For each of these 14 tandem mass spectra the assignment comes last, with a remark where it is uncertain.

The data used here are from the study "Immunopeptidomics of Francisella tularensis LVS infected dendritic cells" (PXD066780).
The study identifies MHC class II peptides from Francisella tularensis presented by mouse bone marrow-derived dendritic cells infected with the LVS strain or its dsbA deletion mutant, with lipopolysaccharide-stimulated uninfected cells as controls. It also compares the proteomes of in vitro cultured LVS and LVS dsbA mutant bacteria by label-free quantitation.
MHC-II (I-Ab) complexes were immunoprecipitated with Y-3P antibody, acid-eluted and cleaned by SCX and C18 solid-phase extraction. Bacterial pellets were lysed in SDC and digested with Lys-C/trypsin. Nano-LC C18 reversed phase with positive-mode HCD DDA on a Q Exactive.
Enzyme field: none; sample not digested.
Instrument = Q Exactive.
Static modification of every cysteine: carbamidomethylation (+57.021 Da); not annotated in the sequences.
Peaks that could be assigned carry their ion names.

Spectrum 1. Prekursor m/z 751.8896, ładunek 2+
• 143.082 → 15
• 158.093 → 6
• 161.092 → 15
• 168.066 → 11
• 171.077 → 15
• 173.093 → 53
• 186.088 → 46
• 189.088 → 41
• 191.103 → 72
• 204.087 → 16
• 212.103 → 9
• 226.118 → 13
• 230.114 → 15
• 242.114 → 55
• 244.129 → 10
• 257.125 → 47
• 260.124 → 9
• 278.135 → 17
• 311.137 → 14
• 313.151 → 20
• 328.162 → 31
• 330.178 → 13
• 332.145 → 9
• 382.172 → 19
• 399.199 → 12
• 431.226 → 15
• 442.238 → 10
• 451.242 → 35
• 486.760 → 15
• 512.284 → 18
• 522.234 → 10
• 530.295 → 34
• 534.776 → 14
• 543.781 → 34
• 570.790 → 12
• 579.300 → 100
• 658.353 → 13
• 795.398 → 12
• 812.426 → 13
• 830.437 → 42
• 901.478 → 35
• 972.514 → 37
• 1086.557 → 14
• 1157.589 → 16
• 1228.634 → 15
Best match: none found

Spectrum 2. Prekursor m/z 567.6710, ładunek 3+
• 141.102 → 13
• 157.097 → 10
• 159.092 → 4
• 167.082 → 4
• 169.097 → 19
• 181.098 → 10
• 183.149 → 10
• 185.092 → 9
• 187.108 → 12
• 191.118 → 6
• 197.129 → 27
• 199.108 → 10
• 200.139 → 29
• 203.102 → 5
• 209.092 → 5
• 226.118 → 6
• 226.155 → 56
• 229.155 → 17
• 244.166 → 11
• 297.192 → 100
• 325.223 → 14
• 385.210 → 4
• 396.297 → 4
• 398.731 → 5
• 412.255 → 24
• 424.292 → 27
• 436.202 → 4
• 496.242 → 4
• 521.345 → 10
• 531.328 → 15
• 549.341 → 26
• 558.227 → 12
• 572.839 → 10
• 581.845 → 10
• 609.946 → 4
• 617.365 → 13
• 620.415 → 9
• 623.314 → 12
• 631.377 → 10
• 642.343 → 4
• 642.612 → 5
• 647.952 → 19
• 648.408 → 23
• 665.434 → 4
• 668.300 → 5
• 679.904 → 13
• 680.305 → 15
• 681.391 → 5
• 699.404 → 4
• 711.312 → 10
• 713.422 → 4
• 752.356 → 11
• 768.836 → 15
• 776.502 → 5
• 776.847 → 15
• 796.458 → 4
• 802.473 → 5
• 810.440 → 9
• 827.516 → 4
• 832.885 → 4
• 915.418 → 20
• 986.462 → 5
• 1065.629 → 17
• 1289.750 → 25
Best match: no confident match

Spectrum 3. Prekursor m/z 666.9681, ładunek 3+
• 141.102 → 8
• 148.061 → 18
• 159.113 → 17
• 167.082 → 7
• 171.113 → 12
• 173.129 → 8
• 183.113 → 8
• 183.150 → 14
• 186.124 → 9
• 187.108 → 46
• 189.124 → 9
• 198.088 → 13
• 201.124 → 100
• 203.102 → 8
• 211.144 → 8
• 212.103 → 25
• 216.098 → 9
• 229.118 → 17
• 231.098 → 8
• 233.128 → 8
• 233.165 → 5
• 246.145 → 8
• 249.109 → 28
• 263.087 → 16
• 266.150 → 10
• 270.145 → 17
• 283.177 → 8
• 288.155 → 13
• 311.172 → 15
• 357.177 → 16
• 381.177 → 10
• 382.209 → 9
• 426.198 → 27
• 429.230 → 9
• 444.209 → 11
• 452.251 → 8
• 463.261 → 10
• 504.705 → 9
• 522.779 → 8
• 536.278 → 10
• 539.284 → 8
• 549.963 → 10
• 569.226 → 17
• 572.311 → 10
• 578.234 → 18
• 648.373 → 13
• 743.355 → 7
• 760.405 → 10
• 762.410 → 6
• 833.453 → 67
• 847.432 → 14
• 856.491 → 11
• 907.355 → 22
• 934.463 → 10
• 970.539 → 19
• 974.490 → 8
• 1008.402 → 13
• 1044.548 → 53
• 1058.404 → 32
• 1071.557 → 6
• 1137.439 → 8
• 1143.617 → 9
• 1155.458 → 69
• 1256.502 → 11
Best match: not identified

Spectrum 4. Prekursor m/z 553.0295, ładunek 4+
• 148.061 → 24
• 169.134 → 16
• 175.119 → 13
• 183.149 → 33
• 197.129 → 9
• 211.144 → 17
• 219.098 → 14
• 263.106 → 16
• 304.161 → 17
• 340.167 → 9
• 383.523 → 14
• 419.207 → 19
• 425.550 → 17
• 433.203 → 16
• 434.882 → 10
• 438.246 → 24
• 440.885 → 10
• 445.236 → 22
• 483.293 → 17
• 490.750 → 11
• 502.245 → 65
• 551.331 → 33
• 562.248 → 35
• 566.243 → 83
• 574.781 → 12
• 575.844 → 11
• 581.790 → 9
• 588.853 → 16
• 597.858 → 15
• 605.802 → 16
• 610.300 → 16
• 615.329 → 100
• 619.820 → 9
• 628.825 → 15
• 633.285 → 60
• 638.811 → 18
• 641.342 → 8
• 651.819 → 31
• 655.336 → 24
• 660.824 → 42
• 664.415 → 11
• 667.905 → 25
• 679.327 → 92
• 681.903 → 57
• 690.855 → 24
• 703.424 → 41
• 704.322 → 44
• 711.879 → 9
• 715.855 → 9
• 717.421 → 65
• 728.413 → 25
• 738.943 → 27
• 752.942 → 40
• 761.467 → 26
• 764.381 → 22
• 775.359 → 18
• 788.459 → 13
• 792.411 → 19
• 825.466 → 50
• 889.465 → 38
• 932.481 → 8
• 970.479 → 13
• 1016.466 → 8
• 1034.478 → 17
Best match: not identified

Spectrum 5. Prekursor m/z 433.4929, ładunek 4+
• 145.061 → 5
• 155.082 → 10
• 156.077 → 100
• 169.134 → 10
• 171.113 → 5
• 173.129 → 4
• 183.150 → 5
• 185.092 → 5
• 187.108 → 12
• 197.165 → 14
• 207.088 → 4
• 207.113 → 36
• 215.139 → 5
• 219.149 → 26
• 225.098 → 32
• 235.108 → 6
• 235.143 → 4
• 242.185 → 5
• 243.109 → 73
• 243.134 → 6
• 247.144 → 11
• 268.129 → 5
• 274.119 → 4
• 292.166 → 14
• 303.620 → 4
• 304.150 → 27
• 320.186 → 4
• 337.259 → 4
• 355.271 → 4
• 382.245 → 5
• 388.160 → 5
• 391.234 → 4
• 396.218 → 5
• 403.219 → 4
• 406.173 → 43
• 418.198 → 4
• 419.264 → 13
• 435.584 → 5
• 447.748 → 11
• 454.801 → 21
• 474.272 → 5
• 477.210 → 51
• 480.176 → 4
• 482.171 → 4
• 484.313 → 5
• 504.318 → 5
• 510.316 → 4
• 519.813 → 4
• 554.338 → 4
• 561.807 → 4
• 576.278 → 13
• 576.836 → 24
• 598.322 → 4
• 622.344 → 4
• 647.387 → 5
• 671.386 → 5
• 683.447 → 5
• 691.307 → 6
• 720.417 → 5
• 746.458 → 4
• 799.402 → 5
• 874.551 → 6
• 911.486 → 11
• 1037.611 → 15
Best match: not identified

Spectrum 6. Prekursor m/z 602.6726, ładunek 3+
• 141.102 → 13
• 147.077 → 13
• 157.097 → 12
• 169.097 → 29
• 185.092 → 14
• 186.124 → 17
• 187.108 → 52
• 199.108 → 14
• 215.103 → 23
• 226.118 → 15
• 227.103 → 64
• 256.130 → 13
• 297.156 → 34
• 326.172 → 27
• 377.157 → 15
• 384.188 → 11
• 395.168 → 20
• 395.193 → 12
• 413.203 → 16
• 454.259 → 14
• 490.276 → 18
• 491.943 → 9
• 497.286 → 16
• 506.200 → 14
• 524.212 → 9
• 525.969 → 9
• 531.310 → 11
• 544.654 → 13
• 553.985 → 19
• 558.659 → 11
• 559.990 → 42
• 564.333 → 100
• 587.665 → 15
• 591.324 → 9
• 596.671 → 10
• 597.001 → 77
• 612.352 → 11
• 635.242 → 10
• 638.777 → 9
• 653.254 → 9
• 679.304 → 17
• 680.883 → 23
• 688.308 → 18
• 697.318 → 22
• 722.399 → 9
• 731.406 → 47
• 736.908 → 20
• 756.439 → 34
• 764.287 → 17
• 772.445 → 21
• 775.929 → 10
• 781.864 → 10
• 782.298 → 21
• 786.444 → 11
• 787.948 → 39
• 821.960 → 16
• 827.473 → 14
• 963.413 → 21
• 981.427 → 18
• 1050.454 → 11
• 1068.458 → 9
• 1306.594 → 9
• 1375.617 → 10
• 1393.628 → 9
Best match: not identified

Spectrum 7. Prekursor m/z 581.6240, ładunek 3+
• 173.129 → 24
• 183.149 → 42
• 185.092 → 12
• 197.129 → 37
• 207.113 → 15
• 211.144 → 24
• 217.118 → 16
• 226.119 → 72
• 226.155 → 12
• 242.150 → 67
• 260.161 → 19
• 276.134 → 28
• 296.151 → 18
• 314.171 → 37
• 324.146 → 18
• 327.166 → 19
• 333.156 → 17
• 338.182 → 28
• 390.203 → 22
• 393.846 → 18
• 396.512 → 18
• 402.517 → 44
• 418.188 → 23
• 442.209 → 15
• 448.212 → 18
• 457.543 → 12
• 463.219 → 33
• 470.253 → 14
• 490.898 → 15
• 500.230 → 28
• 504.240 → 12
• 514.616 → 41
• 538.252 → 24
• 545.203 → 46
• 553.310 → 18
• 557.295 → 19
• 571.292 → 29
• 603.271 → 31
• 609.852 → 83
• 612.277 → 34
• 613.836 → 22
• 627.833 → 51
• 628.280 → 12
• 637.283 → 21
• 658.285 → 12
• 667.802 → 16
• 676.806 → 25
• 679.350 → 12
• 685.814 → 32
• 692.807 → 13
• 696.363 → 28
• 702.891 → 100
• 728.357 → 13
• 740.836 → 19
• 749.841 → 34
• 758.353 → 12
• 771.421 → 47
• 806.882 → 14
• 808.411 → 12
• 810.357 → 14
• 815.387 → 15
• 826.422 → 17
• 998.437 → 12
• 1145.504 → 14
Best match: no confident match

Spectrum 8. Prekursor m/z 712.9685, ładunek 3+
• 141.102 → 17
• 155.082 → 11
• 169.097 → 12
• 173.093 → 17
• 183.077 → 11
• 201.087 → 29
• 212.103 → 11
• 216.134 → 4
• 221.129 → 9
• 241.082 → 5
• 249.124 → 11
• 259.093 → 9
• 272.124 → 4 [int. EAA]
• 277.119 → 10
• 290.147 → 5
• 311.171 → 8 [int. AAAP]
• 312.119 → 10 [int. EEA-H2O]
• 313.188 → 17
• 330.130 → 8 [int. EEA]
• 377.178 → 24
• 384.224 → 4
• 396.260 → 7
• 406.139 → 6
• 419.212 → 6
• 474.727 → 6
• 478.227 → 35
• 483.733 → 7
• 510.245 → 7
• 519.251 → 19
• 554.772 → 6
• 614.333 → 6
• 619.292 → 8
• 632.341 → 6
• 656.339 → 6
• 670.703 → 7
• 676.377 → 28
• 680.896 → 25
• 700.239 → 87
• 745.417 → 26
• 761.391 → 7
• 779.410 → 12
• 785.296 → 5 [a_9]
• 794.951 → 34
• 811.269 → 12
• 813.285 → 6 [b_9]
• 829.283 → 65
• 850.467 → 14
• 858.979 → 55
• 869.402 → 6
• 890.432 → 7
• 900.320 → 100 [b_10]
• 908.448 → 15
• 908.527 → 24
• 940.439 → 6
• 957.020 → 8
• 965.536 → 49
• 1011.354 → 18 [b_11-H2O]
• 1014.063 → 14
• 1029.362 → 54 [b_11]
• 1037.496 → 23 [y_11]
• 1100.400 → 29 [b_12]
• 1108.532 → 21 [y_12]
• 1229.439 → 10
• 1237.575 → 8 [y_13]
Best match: SGGAGEHGCSEADEEAAAPPPAA-(amid) (tentative, 60%); alternatively another sequence or form (tentative, 40%)

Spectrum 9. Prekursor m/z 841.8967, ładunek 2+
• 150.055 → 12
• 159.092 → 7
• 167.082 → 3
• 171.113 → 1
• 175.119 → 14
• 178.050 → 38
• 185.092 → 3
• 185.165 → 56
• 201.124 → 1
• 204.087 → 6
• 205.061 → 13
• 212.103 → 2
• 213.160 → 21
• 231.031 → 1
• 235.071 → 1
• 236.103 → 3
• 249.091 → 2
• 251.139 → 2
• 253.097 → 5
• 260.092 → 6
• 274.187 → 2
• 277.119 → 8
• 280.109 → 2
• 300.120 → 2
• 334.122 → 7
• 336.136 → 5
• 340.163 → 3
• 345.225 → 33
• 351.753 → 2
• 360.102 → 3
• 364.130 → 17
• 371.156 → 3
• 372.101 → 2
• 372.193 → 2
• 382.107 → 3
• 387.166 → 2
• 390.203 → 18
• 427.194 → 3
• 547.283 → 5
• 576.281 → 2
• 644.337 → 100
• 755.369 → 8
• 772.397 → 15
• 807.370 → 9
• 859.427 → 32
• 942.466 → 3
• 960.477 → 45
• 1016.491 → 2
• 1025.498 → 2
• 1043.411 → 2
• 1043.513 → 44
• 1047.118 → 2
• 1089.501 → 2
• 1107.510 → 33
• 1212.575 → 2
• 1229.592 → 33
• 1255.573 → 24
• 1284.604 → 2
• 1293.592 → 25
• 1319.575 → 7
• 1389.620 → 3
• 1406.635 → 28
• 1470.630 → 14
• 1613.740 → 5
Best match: none found

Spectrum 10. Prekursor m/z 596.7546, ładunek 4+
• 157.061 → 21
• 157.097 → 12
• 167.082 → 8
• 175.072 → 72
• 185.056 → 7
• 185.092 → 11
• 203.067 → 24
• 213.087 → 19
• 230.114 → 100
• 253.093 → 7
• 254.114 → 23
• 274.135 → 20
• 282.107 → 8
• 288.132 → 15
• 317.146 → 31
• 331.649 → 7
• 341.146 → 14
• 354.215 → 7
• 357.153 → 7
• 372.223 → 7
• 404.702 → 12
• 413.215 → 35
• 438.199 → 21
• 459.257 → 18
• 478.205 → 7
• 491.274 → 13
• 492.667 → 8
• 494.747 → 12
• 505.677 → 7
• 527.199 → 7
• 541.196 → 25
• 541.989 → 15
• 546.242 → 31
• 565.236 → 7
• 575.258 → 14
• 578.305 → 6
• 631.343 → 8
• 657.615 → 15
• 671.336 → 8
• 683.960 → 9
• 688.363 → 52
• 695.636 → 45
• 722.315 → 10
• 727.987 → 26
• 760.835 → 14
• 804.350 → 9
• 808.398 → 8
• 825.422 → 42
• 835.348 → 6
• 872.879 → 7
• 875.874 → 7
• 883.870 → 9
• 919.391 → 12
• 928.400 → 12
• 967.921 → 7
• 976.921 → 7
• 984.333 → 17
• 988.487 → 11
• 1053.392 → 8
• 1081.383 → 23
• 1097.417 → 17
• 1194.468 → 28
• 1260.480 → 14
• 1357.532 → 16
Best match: no confident match

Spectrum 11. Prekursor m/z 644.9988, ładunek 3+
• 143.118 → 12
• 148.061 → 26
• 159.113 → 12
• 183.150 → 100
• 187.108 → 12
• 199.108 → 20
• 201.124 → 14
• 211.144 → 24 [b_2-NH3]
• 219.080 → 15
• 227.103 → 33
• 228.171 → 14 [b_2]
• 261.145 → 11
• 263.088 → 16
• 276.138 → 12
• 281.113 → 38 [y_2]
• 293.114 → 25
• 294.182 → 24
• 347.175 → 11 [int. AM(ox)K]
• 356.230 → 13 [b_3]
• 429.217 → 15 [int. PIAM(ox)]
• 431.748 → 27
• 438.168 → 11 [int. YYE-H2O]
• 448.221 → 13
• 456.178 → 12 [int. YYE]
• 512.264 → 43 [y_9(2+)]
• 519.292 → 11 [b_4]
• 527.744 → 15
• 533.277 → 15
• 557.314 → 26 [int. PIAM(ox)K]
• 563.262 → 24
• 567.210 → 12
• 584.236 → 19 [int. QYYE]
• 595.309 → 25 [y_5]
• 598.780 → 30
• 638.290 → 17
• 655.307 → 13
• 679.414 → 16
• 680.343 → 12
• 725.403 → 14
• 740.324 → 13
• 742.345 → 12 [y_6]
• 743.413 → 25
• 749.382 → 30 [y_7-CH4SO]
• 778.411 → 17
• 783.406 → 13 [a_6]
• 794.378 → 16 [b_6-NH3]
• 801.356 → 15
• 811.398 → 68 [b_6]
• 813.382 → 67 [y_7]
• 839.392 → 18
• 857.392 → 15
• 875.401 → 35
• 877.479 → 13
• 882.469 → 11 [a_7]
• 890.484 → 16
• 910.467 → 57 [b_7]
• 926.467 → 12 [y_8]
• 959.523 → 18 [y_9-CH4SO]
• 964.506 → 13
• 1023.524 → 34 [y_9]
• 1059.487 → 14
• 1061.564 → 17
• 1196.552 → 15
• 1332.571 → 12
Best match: VKQYYEVPIAM(ox)KSVFD (firm, 99%)

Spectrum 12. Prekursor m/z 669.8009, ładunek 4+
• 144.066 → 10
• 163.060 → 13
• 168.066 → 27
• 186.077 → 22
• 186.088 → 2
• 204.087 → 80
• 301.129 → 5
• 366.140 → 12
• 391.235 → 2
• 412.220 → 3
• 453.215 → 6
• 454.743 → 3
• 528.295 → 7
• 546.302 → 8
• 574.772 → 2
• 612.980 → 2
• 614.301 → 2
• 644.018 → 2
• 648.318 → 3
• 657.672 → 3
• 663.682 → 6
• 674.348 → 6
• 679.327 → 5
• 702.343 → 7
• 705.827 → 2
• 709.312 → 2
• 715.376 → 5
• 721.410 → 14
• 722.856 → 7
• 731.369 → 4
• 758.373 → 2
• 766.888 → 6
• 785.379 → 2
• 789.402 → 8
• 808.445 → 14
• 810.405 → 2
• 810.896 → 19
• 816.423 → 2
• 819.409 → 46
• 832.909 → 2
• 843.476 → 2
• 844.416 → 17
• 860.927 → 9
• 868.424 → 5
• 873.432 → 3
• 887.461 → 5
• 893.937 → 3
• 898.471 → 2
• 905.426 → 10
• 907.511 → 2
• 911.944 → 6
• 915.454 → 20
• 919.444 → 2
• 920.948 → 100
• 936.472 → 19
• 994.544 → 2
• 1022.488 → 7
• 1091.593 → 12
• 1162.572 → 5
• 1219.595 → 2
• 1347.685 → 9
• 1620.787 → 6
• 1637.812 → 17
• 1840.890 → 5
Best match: unassigned

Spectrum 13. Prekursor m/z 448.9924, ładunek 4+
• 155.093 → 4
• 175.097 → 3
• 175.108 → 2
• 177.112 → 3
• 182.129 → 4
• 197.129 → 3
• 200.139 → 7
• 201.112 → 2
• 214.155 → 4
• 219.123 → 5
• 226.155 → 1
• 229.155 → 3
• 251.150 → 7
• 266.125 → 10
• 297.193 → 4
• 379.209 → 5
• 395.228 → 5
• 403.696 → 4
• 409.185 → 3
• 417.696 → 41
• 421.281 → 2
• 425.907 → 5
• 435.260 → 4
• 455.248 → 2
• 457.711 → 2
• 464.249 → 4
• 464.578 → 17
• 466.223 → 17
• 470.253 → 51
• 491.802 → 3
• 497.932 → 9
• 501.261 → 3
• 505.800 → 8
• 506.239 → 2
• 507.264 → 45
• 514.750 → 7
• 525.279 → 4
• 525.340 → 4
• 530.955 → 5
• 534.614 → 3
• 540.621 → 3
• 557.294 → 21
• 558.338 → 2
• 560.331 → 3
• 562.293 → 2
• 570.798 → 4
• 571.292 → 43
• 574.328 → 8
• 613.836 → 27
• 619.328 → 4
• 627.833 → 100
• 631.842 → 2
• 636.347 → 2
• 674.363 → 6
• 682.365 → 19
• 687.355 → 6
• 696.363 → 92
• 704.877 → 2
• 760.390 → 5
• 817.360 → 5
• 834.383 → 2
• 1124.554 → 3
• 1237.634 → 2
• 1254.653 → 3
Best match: no peptide assigned

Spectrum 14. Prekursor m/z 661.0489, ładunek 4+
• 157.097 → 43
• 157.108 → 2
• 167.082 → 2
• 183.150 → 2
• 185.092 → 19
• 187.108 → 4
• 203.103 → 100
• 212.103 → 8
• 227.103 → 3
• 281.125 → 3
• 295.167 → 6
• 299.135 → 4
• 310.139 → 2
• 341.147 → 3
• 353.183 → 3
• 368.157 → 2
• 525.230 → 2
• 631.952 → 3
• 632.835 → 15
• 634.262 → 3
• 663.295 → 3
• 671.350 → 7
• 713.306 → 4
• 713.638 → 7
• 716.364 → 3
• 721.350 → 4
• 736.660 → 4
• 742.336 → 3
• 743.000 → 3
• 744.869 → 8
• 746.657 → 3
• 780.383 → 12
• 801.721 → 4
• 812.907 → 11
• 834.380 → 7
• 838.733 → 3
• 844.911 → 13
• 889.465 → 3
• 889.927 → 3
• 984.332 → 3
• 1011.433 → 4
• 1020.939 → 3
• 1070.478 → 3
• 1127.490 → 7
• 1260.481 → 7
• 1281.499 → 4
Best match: unidentified